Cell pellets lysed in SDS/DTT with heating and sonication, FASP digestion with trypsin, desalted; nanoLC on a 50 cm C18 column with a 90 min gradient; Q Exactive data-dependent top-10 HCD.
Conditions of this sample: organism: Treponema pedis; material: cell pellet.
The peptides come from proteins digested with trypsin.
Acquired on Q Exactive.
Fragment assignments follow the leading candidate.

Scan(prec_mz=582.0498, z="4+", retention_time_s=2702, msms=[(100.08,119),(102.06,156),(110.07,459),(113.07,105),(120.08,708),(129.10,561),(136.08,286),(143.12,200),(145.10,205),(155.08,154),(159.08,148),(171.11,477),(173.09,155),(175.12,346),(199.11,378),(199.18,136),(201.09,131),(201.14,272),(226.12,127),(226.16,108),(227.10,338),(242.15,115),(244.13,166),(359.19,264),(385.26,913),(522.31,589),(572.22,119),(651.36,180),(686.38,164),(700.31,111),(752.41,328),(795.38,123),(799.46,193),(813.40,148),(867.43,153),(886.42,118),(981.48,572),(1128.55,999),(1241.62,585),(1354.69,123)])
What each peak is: y(1) +R (175.12) | y(3) +PL (385.26) | y(4) +H (522.31) | y(5) +E (651.36) | y(6) +T (752.41) | y(7) +D (867.43) | y(8) +N (981.48) | y(9) +F (1128.55) | y(10) +I (1241.62) | b(2) +LG (171.11) | a(2) (143.12) | GT internal (159.08) | TP internal (199.11) | PE internal (227.10) | DK internal (244.13) | PETED internal (572.22) | PETEDK internal (700.31) | imm. E (102.06) | imm. H (110.07) | imm. F (120.08)
Possible sequences: {"LGTPETEDKLIFNDTEHPLR": 0.99}
Formula: C102H161N27O35 | Calculated monoisotopic mass: 2324.1648 Da | Precursor mass error: +2.3 ppm | Intensity explained: 69% | Backbone bonds with an ion: 10 of 19 | Protein: prolyl oligopeptidase (TPE_0822, S5ZYW0) | Measured neutral mass: 2324.170 Da | Residues the ladder does not order: L1-G2, T3-L10, P18-L19